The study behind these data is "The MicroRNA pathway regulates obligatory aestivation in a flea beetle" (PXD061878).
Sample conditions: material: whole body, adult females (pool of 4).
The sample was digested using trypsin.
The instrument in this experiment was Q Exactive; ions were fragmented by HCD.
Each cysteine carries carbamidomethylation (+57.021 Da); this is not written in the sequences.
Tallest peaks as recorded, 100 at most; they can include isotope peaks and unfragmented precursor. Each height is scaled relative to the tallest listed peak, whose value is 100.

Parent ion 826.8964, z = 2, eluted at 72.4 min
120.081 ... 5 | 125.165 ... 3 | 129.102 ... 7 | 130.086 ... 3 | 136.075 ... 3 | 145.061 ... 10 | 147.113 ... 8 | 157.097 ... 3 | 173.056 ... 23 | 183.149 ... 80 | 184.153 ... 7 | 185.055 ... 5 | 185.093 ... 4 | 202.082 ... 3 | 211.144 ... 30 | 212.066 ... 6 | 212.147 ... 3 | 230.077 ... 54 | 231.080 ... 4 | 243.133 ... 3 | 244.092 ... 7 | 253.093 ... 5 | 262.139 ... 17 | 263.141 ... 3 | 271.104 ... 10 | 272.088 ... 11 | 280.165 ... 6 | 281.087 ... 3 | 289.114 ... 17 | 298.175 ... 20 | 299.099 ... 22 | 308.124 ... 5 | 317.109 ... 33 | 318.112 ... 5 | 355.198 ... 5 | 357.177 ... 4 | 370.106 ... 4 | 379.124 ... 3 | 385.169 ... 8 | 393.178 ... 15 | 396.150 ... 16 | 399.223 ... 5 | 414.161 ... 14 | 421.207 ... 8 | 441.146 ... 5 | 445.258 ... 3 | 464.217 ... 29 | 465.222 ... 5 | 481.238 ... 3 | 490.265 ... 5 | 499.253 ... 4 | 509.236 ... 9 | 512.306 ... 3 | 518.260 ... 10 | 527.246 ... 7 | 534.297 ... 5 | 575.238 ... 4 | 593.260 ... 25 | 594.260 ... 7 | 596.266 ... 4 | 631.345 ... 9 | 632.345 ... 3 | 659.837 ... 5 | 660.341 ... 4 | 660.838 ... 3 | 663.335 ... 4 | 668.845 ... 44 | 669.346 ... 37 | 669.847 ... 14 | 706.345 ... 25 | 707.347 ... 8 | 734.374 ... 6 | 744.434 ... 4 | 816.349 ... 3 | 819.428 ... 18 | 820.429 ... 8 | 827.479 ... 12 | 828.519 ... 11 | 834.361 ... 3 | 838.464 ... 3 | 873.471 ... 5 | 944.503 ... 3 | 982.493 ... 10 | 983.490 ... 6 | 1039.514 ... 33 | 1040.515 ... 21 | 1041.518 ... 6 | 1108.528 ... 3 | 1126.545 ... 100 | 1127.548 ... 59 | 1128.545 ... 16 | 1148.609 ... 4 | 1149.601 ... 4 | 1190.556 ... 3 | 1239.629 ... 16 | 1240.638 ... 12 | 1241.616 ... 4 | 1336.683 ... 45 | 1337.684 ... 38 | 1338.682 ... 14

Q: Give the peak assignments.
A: y1 at 147.113 | y2 at 262.139 | y3 at 393.178 | y4 at 464.217 | y5 at 593.260 | y6 at 706.345 | y7 at 819.428 | y8 at 982.493 | y9 at 1039.514 | y10 at 1126.545 | y11 at 1239.629 | y12 at 1336.683 | y12++ at 668.845 | b2 at 173.056 | b3 at 230.077 | b4 at 317.109 | b5 at 414.161 | b6 at 527.246 | b9 at 834.361 | y1-H2O at 129.102 | y1-NH3 at 130.086 | y10-H2O at 1108.528 | y12-H2O++ at 659.837 | b3-H2O at 212.066 | b4-H2O at 299.099 | b5-H2O at 396.150 | b6-H2O at 509.236 | b7-H2O at 596.266 | b9-H2O at 816.349 | a2 at 145.061 | a3 at 202.082 | a4 at 289.114 | a6 at 499.253 | SP-CO internal at 157.097 | PI-CO internal at 183.149 | SP internal at 185.093 | PI internal at 211.144 | IE internal at 243.133 | SPI-H2O internal at 280.165 | SPI internal at 298.175 | SGY internal at 308.124 | AMD internal at 318.112 | GSPI internal at 355.198 | ISGY internal at 421.207 | PISGY internal at 518.260 | PISGYI internal at 631.345 | imm Y at 136.075 | PI-CO internal 13C at 184.153 | PI internal 13C at 212.147 | b3 13C at 231.080 | y2 13C at 263.141 | y4 13C at 465.222 | y5 13C at 594.260 | PISGYI internal 13C at 632.345 | y12-H2O++ 13C at 660.341 | y12-H2O++ 13C2 at 660.838 | y12++ 13C at 669.346 | y12++ 13C2 at 669.847 | y6 13C at 707.347 | y7 13C at 820.429 | y8 13C at 983.490 | y9 13C at 1040.515 | y9 13C2 at 1041.518 | y10 13C at 1127.548 | y10 13C2 at 1128.545 | y11 13C at 1240.638 | y12 13C at 1337.684 | y12 13C2 at 1338.682

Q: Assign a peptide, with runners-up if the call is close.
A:
  DGGSPISGYIIEAMDK, probability 0.99

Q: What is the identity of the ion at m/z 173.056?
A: The ion at m/z 173.056 is b2, corresponding to the first 2 residues (DG), charge 1+.

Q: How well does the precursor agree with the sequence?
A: Referenced to the computed m/z of 826.8954, the error is +1.2 ppm.